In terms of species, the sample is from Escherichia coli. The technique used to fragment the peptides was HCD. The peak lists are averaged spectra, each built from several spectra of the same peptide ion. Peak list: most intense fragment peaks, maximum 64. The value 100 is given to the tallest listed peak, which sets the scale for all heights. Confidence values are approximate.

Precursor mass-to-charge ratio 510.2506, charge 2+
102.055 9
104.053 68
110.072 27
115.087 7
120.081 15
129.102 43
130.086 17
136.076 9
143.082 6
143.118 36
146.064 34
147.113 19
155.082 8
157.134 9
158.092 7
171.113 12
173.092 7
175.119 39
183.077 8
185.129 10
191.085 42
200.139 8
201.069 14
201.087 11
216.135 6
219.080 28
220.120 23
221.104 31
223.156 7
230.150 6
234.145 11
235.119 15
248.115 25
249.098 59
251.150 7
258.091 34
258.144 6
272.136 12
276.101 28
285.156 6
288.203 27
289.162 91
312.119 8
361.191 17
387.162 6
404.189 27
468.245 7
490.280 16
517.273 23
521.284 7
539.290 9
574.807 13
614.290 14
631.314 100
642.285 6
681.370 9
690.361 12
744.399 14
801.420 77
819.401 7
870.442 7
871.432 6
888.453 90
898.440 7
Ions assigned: {"y_5": 631.314, "y_2": 289.162, "y_8": 888.453, "y_7": 801.420, "imm M": 104.053, "a_2": 191.085, "y_1": 175.119, "internal GI-CO": 143.118, "b_3-H2O": 258.091, "b_2": 219.080, "b_3": 276.101, "y_3": 404.189, "y_4": 517.273, "y_6": 744.399, "y_5-NH3": 614.290, "b_2-H2O": 201.069, "internal GI": 171.113, "y_2-NH3": 272.136, "y_8-H2O": 870.442, "y_1-NH3": 158.092, "internal GIN": 285.156, "y_8-NH3": 871.432, "internal SGI": 258.144, "y_3-NH3": 387.162}
Top hit: MSGINIDNR
Confidence in the match: very high
Mods: none
Monoisotopic mass: 1018.4866 Da
Bond coverage: 8 of 8
Source protein: Potassium-transporting ATPase ATP-binding subunit (kdpB, P03960)
Location: 383-391
Order not shown by the fragments: none